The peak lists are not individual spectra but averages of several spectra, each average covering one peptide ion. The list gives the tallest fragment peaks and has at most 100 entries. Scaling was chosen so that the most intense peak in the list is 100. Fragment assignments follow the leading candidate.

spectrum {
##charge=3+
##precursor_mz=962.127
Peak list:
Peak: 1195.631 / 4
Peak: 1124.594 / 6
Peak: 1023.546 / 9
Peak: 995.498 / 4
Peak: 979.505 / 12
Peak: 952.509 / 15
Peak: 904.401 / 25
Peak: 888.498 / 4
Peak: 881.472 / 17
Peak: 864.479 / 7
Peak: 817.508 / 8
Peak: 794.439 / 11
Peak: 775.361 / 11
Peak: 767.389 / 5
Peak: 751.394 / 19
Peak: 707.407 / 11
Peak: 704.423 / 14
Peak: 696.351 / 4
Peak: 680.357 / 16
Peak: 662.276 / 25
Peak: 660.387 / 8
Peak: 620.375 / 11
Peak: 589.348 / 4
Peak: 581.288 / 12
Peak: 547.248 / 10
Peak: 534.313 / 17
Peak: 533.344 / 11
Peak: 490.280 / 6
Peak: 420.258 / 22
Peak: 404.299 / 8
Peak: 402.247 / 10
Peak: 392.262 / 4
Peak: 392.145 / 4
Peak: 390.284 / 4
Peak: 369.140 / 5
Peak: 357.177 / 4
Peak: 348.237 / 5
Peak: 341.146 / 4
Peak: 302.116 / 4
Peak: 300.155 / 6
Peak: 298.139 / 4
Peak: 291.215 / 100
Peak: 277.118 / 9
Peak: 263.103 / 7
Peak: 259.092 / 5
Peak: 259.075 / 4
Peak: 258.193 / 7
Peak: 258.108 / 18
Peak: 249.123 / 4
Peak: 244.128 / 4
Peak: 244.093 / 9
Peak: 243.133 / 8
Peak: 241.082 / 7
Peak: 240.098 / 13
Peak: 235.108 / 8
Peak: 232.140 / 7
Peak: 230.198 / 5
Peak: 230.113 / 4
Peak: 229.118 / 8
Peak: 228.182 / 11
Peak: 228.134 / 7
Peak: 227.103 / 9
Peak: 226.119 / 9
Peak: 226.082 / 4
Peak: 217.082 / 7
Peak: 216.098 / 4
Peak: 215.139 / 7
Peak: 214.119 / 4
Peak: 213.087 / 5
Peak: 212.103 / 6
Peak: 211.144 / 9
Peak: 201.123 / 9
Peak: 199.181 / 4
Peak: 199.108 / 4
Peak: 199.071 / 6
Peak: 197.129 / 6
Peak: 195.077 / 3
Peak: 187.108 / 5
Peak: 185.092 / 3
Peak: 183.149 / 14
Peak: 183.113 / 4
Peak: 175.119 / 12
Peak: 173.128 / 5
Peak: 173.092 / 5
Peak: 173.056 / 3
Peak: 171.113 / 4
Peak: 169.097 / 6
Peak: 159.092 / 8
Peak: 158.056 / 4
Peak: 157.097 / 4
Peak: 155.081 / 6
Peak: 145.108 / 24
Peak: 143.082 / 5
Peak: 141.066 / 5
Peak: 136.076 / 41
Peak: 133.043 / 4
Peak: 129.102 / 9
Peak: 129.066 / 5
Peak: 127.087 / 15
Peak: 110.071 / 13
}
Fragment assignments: 291.215 is y1 +K[+144.1021], 420.258 is y2 +E, 533.344 is y3 +L, 620.375 is y4 +S, 707.407 is y5 +S, 794.439 is y6 +S, 881.472 is y7 +S, 952.509 is y8 +A, 1023.546 is y9 +A, 258.193 is b1 +[+144.1021]-L, 581.288 is b3 +C[+57.0215]Y, 680.357 is b4 +V, 751.394 is b5 +A, 864.479 is b6 +L, 979.505 is b7 +D, 402.247 is y2-H2O, 230.198 is a1, 212.103 is int. AAS-H2O, 230.113 is int. AAS, 300.155 is int. ALD, 392.145 is int. DFE, 133.043 is immonium C(cam), 136.076 is immonium Y, 145.108 is whole tag
Peptide candidates:
1) [+144.1021]-LC[+57.0215]YVALDFEQEMAM[+15.9949]AASSSSLEK[+144.1021] (tentative)
2) [+144.1021]-LC[+57.0215]YVALDFEQEM[+15.9949]AMAASSSSLEK[+144.1021] (tentative)

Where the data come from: Sample species: Plasmodium falciparum. Peptide fragmentation: HCD.